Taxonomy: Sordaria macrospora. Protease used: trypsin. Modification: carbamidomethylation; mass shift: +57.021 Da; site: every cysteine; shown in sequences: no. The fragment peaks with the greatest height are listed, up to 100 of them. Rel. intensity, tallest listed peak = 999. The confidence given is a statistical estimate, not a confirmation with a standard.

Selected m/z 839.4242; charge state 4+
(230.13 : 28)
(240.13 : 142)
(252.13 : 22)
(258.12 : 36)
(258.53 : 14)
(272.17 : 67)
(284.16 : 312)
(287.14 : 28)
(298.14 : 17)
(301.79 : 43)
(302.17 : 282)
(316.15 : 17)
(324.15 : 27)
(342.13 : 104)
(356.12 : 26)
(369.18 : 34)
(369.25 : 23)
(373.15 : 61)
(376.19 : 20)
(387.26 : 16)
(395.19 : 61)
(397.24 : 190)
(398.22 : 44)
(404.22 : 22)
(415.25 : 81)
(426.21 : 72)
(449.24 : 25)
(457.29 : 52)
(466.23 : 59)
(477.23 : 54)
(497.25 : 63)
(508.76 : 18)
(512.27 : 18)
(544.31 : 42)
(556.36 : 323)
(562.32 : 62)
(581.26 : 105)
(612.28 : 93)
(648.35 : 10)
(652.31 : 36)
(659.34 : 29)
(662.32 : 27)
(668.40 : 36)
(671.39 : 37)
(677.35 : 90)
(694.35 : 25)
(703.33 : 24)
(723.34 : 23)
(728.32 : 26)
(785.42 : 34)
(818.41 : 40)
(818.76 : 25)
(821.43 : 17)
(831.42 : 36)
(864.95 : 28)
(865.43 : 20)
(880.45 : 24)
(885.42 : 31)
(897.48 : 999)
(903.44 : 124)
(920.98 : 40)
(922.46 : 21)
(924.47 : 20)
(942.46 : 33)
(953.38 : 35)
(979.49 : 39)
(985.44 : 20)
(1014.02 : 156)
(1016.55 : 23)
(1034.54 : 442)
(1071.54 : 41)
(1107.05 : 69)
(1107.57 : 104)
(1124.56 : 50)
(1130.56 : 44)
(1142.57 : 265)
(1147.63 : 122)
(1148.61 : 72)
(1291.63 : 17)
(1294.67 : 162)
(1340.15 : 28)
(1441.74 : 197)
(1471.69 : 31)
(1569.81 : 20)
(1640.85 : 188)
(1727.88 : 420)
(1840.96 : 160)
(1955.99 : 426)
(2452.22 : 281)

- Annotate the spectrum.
  y2 +PR at 272.17; y4 +GK at 457.29; y5 +V at 556.36; y6 +D at 671.39; y8 +PE at 897.48; y8^2 at 449.24; y9 +H at 1034.54; y10 +L at 1147.63; y12 +FF at 1441.74; y13 +Q at 1569.81; y13^2 at 785.42; y14 +A at 1640.85; y15 +S at 1727.88; y16 +L at 1840.96; y16^2 at 920.98; y17 +D at 1955.99; y18^2 +A at 1014.02; y19^2 +W at 1107.05; y22 +PAA at 2452.22; b3 +SLT at 302.17; b4 +L at 415.25; b5 +F at 562.32; b6 +D at 677.35; b8 +PE at 903.44; b10 +PA at 1071.54; b11 +A at 1142.57; y8-NH3 at 880.45; y9-H2O^2 at 508.76; b3-H2O at 284.16; b4-H2O at 397.24; b5-H2O at 544.31; b6-H2O at 659.34; b8-H2O at 885.42; b11-H2O at 1124.56; a4 at 387.26; int(AW-CO) at 230.13; int(PAA) at 240.13; int(AW) at 258.12; int(SAQ) at 287.14; int(EPA) at 298.14; int(DLS) at 316.15; int(PEP) at 324.15; int(DPE) at 342.13; int(EPAA) at 369.18; int(WAD) at 373.15; int(LFD) at 376.19; int(PEPA) at 395.19; int(FLH) at 398.22; int(PAAW) at 426.21; int(PEPAA) at 466.23; int(TLFD) at 477.23; int(PAAWA) at 497.25; int(PAAWAD) at 612.28; int(PEPAAW) at 652.31

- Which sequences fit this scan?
  SLTLFDPEPAAWADLSAQFFLHPEDVGKPR [99%]